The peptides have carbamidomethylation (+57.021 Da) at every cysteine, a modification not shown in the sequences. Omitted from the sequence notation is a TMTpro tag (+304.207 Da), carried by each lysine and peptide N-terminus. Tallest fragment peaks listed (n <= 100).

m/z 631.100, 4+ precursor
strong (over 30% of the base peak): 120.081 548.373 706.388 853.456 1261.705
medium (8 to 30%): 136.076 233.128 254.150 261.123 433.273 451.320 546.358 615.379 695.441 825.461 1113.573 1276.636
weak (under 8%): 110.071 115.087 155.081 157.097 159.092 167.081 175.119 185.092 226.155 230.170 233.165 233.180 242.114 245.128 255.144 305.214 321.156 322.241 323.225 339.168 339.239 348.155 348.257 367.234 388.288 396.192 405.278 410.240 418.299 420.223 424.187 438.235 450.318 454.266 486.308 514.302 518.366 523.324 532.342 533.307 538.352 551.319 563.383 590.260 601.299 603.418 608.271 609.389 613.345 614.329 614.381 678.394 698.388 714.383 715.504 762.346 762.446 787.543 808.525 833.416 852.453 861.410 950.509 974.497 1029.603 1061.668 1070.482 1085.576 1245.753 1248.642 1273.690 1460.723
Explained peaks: 548.373: y2 | 120.081: imm. F | 853.456: b4 | 706.388: b3 | 451.320: y1 | 1113.573: b6 | 433.273: b1 | 546.358: b2 | 1276.636: b7 | 695.441: y3 | 136.076: imm. Y | 254.150: internal PGV | 825.461: a4 | 233.128: internal PY-CO | 261.123: internal PY | 155.081: internal PG | 339.168: internal PSPG | 1248.642: a7 | 438.235: internal PSPGV | 305.214: intact tag | 551.319: internal PSPGVL | 678.394: a3 | 367.234: internal PGVL | 808.525: y4 | 1085.576: a6 | 185.092: internal PS | 1061.668: y7 | 950.509: b5 | 424.187: internal PYY | 518.366: a2 | 157.097: internal GV | 1460.723: b9 | 608.271: internal PYYPS | 1245.753: y9 | 405.278: a1 | 242.114: internal SPG | 167.081: internal PS-H2O | 514.302: internal PGVLF | 614.381: y9-H2O 2+ | 348.155: internal YPS | 245.128: internal FP
Leading candidate: QLCFPYYPSPGVLFPK 0.99
Formula: C110[13C]14H183N21[15N]4O28S
Cleavages seen: 12 of 15
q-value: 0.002
Protein: Heterochromatin protein 1-binding protein 3 (Hp1bp3, Q6P747)
Protein's organism: Rattus norvegicus
Termini: one end was not made by the enzyme
Stretches of unproven order: P8-S9, P10-V12

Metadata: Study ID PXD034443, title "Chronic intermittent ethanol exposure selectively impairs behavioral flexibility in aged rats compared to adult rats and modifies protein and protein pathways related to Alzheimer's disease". The sample analysed here came from Rattus norvegicus. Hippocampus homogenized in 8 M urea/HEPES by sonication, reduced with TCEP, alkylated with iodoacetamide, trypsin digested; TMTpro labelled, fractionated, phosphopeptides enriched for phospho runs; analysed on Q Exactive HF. Cleavage enzyme: trypsin. The instrument used was Q Exactive HF.